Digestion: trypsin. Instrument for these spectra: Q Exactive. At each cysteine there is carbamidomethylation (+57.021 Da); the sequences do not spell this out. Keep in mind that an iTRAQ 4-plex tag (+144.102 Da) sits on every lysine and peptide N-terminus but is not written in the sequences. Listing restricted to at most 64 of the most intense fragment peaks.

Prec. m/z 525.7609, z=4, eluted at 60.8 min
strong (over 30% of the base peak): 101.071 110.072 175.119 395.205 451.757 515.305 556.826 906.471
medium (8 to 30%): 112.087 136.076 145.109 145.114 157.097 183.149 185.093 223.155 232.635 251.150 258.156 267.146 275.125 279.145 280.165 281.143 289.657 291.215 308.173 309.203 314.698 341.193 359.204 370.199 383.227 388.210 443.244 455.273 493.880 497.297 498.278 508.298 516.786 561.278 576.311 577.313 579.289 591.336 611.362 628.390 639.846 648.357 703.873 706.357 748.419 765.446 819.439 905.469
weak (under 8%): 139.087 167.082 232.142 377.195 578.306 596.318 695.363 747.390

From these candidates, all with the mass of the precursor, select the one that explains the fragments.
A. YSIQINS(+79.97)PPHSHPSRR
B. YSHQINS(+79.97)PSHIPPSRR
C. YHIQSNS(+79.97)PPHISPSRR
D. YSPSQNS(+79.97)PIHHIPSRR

D
The number of matched b and y ions is 7 for A, 5 for B, 4 for C and 13 for D.

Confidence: 0.99
Peak identities: y1+ 175.12 | y4+ 515.31 | y4++ 258.16 | y5+ 628.39 | y5++ 314.70 | y6+ 765.45 | y6++ 383.23 | y7++ 451.76 | y8++ 508.30 | y9++ 556.83 | b1+ 308.17 | b2+ 395.21 | b4+ 579.29 | y4-H2O+ 497.30 | y4-NH3+ 498.28 | y5-NH3+ 611.36 | y6-NH3+ 748.42 | y7-NH3++ 443.24 | y10-H3PO4++ 591.34 | y11-H3PO4++ 648.36 | b2-H2O+ 377.20 | b4-H2O+ 561.28 | internal-SP-CO 157.10 | internal-SP-H2O 167.08 | internal-SP 185.09 | internal-IH-CO 223.16 | internal-IH 251.15 | internal-HH 275.13 | internal-PSR 341.19 | internal-IHH 388.21 | Imm-Q 101.07 | Imm-H 110.07 | Imm-R-NH3 112.09 | Imm-Y 136.08 | intact tag 145.11